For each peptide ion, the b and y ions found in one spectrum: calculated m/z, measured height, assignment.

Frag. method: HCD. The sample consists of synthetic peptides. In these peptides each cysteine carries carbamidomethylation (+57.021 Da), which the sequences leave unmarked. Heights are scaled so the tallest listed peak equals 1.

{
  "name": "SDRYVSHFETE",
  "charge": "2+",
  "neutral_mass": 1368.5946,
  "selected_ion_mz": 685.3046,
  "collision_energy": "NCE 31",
  "mzs": [148.060, 249.108, 359.167, 423.199, 496.733, 522.231, 525.219, 561.254, 584.275, 611.778, 621.299, 662.278, 708.331, 749.310, 845.390, 992.458, 1011.442, 1121.501],
  "intensities": [0.080, 0.270, 0.040, 0.670, 0.490, 0.030, 0.050, 1.000, 0.050, 0.310, 0.180, 0.060, 0.220, 0.060, 0.520, 0.110, 0.020, 0.060],
  "assignment": ["y1", "y2", "b3", "b7++", "b8++", "b4", "y4", "b9++", "y9++", "b10++", "b5", "y5", "b6", "y6", "b7", "b8", "y8", "b9"]
}

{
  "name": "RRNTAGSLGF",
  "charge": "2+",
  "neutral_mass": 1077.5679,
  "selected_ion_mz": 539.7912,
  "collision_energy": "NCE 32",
  "mzs": [166.086, 223.108, 372.199, 428.741, 457.252],
  "intensities": [0.600, 1.000, 0.600, 0.400, 0.800],
  "assignment": ["y1", "y2", "b7++", "b8++", "b9++"]
}

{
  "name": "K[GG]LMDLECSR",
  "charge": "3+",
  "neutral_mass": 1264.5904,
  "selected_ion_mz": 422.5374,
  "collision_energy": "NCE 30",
  "mzs": [175.119, 211.594, 262.151, 301.652, 332.658, 356.229, 422.182, 487.270, 551.224, 602.297, 664.308, 715.381, 779.335, 910.376],
  "intensities": [0.130, 0.040, 0.160, 0.010, 0.020, 0.180, 1.000, 0.090, 0.510, 0.270, 0.140, 0.160, 0.210, 0.030],
  "assignment": ["y1", "y3++", "y2", "b4++", "y5++", "b2", "y3", "b3", "y4", "b4", "y5", "b5", "y6", "y7"]
}

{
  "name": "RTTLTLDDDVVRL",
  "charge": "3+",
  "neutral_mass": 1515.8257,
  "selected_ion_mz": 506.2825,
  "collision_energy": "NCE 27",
  "mzs": [132.102, 243.674, 258.156, 287.171, 288.203, 343.713, 358.701, 359.204, 387.271, 401.227, 416.214, 472.288, 472.756, 486.340, 516.254, 573.336, 601.367, 686.420, 693.373, 716.394, 801.446, 831.421, 916.473, 944.505, 1031.500, 1045.552, 1130.569],
  "intensities": [0.030, 0.020, 0.020, 0.090, 0.190, 0.020, 0.020, 0.110, 0.770, 0.020, 0.020, 0.520, 0.040, 0.390, 0.020, 1.000, 0.460, 0.310, 0.070, 0.500, 0.140, 0.710, 0.050, 0.110, 0.210, 0.020, 0.030],
  "assignment": ["y1", "y4++", "b2", "b5++", "y2", "b6++", "y6++", "b3", "y3", "b7++", "y7++", "b4", "y8++", "y4", "b9++", "b5", "y5", "b6", "b12++", "y6", "b7", "y7", "b8", "y8", "b9", "y9", "b10"]
}

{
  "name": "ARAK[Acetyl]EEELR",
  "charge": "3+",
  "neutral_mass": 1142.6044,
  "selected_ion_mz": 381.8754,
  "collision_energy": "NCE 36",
  "mzs": [175.119, 228.146, 235.148, 288.203, 299.183, 417.246, 469.288, 546.288, 598.331, 675.331, 727.373],
  "intensities": [0.910, 0.480, 0.020, 1.000, 0.280, 0.470, 0.660, 0.400, 0.210, 0.170, 0.030],
  "assignment": ["y1", "b2", "b4++", "y2", "b3", "y3", "b4", "y4", "b5", "y5", "b6"]
}

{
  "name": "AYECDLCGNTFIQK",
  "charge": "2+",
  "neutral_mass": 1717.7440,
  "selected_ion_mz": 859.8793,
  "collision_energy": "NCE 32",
  "mzs": [147.113, 235.108, 275.171, 364.150, 388.255, 535.324, 636.372, 807.436, 967.467, 1080.551, 1195.578, 1355.608, 1484.651],
  "intensities": [0.760, 0.900, 0.430, 0.350, 0.310, 0.320, 0.310, 0.830, 1.000, 0.300, 0.270, 0.390, 0.220],
  "assignment": ["y1", "b2", "y2", "b3", "y3", "y4", "y5", "y7", "y8", "y9", "y10", "y11", "y12"]
}

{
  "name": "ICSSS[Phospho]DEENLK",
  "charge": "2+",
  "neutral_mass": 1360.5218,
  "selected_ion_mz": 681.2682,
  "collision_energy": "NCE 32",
  "mzs": [147.113, 260.197, 274.122, 361.154, 374.240, 503.282, 624.726, 632.325, 747.352, 914.350, 1001.382, 1088.414, 1248.445],
  "intensities": [0.240, 0.140, 1.000, 0.140, 0.300, 0.230, 0.450, 0.370, 0.320, 0.170, 0.130, 0.730, 0.110],
  "assignment": ["y1", "y2", "b2", "b3", "y3", "y4", "y10++", "y5", "y6", "y7", "y8", "y9", "y10"]
}

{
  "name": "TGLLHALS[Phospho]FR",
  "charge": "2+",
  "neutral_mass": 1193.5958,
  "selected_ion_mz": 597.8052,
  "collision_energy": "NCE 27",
  "mzs": [159.076, 175.119, 272.160, 322.187, 385.245, 405.687, 462.229, 489.186, 518.771, 522.303, 547.281, 593.341, 602.270, 673.307, 706.425, 810.366, 923.450],
  "intensities": [0.070, 0.190, 1.000, 0.680, 0.230, 0.380, 0.230, 0.120, 0.110, 0.610, 0.080, 0.410, 0.080, 0.380, 0.130, 0.520, 0.160],
  "assignment": ["b2", "y1", "b3", "y2", "b4", "y6++", "y7++", "y3", "y8++", "b5", "y9++", "b6", "y4", "y5", "b7", "y6", "y7"]
}

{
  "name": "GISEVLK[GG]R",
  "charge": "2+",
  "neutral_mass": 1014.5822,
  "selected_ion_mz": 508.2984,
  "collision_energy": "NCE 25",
  "mzs": [171.113, 175.119, 258.145, 315.208, 379.730, 387.187, 417.257, 423.246, 479.788, 486.256, 530.341, 599.340, 629.409, 758.452, 841.478, 845.484],
  "intensities": [0.290, 0.130, 0.130, 0.030, 0.020, 0.090, 0.240, 0.720, 0.090, 0.110, 0.590, 0.040, 0.480, 0.220, 0.080, 1.000],
  "assignment": ["b2", "y1", "b3", "y4++", "y5++", "b4", "y2", "y6++", "y7++", "b5", "y3", "b6", "y4", "y5", "b7", "y6"]
}

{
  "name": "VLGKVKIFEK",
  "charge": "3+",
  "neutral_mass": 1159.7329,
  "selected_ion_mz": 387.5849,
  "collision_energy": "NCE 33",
  "mzs": [147.113, 213.160, 270.181, 276.155, 382.239, 398.276, 423.224, 446.287, 474.797, 497.345, 531.340, 536.308, 664.403, 763.471, 891.566, 948.588],
  "intensities": [0.600, 0.100, 0.050, 0.280, 0.050, 0.320, 0.660, 0.210, 1.000, 0.030, 0.530, 0.520, 0.650, 0.820, 0.050, 0.180],
  "assignment": ["y1", "b2", "b3", "y2", "y6++", "b4", "y3", "y7++", "y8++", "b5", "y9++", "y4", "y5", "y6", "y7", "y8"]
}

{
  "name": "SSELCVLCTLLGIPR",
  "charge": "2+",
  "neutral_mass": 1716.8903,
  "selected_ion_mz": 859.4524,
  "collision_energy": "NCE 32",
  "mzs": [175.071, 175.119, 272.172, 304.114, 385.256, 417.198, 442.277, 555.361, 577.229, 668.445, 676.297, 769.493, 789.381, 929.524, 1042.608, 1141.676, 1301.707, 1414.791],
  "intensities": [0.070, 0.060, 0.720, 0.300, 0.090, 0.130, 0.350, 0.200, 0.100, 0.080, 0.070, 0.260, 0.080, 0.680, 1.000, 0.540, 0.690, 0.090],
  "assignment": ["b2", "y1", "y2", "b3", "y3", "b4", "y4", "y5", "b5", "y6", "b6", "y7", "b7", "y8", "y9", "y10", "y11", "y12"]
}

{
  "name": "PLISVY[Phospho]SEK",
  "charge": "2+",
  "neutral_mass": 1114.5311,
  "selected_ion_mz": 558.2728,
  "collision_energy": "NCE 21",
  "mzs": [147.113, 211.144, 324.228, 363.187, 411.260, 453.204, 510.329, 606.217, 705.286, 792.318, 905.402, 969.433, 1018.486],
  "intensities": [0.050, 0.830, 0.400, 0.020, 0.070, 0.040, 0.040, 0.160, 0.110, 0.870, 1.000, 0.060, 0.140],
  "assignment": ["y1", "b2", "b3", "y3", "b4", "y7++", "b5", "y4", "y5", "y6", "y7", "b8", "y8"]
}

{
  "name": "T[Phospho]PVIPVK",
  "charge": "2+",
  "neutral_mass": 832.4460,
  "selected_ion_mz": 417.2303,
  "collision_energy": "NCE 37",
  "mzs": [147.113, 246.181, 326.723, 343.234, 456.318, 555.386, 652.439],
  "intensities": [0.360, 0.100, 0.180, 1.000, 0.240, 0.090, 0.120],
  "assignment": ["y1", "y2", "y6++", "y3", "y4", "y5", "y6"]
}

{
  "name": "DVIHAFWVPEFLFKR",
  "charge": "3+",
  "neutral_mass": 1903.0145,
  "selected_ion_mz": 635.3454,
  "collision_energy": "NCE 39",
  "mzs": [175.119, 215.103, 282.187, 303.214, 328.187, 355.721, 420.242, 435.219, 450.282, 465.246, 468.769, 536.283, 563.366, 683.351, 710.435, 839.477, 869.430, 936.530, 968.499, 1035.599, 1221.678, 1368.746],
  "intensities": [0.490, 0.080, 0.010, 0.060, 0.040, 0.050, 0.010, 0.010, 0.210, 0.310, 0.240, 0.570, 0.190, 0.570, 0.510, 0.340, 0.190, 1.000, 0.090, 0.030, 0.020, 0.020],
  "assignment": ["y1", "b2", "y4++", "y2", "b3", "y5++", "y6++", "b7++", "y3", "b4", "y7++", "b5", "y4", "b6", "y5", "y6", "b7", "y7", "b8", "y8", "y9", "y10"]
}